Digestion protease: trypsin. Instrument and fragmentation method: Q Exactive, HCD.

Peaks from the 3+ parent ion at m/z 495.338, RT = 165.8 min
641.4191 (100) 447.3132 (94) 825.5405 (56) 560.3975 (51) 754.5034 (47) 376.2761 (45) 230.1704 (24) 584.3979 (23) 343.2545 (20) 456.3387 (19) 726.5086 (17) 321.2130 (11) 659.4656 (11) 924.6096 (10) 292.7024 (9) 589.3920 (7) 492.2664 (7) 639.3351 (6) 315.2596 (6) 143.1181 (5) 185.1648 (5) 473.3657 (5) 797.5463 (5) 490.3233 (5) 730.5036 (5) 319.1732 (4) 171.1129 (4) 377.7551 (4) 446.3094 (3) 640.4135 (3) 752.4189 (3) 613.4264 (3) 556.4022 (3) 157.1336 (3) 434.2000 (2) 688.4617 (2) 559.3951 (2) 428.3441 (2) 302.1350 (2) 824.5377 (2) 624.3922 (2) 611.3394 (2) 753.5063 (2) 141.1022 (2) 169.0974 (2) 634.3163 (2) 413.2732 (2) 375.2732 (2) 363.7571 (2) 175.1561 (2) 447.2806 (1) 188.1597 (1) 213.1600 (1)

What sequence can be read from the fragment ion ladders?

With m/z 495.338 and charge 3+, the precursor has a neutral mass of 1482.992 Da.

y series (read from the C-terminus; start 19.018, water plus a proton):
y1 376.2761: +357.2583 = K(+229.16)
y2 447.3132: +71.0371 = A
y3 560.3975: +113.0843 = L/I
y4 659.4656: +99.0681 = V
y5 730.5036: +71.0380 = A
From the last y ion to the whole peptide (MH+): 753.50 = a stretch that the mass alone does not identify

b ions: N-terminus first, starting mass one proton (1.007):
b1 343.2545: +342.2472 = L/I with the terminal +229.16
b2 456.3387: +113.0842 = L/I
b3 584.3979: +128.0592 = Q
b4 641.4191: +57.0212 = G
b5 754.5034: +113.0843 = L/I
b6 825.5405: +71.0371 = A
b7 924.6096: +99.0691 = V
Step from the last b ion to MH+ less water: 541.38 = a stretch that the mass alone does not identify

The peptide comes out as [+229.1629]-LLQGLAVLAK[+229.1629], calculated mass 1482.990 Da. The steps do not tell L from I, so the letters chosen there are not shown by the ladders.

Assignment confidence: 0.99
Annotation:
  641.4191 b4
  447.3132 y2
  825.5405 b6
  560.3975 y3
  754.5034 b5
  376.2761 y1
  230.1704 tag ion
  584.3979 b3
  343.2545 b1
  456.3387 b2
  726.5086 a5
  659.4656 y4
  924.6096 b7
  315.2596 a1
  143.1181 int(GL-CO)
  185.1648 int(VL-CO)
  797.5463 a6
  730.5036 y5
  171.1129 int(GL)
  613.4264 a4
  556.4022 a3
  428.3441 a2
  624.3922 b4-NH3
  213.1600 int(VL)